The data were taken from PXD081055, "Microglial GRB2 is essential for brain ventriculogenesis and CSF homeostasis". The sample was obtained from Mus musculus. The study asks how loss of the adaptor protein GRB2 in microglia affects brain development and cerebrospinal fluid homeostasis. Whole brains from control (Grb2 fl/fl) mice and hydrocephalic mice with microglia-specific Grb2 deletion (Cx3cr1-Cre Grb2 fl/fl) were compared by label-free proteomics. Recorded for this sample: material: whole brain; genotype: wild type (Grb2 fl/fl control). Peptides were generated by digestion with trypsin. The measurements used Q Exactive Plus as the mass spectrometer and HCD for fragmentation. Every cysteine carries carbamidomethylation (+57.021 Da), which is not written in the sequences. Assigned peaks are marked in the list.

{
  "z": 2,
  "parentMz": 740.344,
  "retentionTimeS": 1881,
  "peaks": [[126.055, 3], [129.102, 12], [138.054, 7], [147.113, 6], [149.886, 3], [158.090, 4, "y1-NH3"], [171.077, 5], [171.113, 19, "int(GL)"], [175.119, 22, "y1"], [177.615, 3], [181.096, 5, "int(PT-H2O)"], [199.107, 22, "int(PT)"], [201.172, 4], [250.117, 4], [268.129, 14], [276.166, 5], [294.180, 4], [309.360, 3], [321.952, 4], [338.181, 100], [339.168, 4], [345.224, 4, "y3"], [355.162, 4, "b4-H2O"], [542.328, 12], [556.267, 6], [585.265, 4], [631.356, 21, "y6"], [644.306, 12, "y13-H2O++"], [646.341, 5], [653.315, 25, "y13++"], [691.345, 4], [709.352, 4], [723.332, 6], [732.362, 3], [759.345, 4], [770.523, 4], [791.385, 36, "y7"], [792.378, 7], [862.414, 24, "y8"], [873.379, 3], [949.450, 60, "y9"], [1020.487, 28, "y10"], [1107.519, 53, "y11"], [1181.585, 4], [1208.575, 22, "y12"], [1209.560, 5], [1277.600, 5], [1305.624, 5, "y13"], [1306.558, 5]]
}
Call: SSPTSASACGTQGLR (99%)
Elemental formula: C57H98N20O24S | Calculated mass: 1478.6784 Da | Share of listed intensity explained: 58% | Cleavages seen: 10 of 14 | Protein match: Neuron navigator 3 (Nav3, Q80TN7) | Location: 1223-1237 | Observed mass: 1478.673 Da | Order not fixed by the main ion series: G10-Q12, G13-L14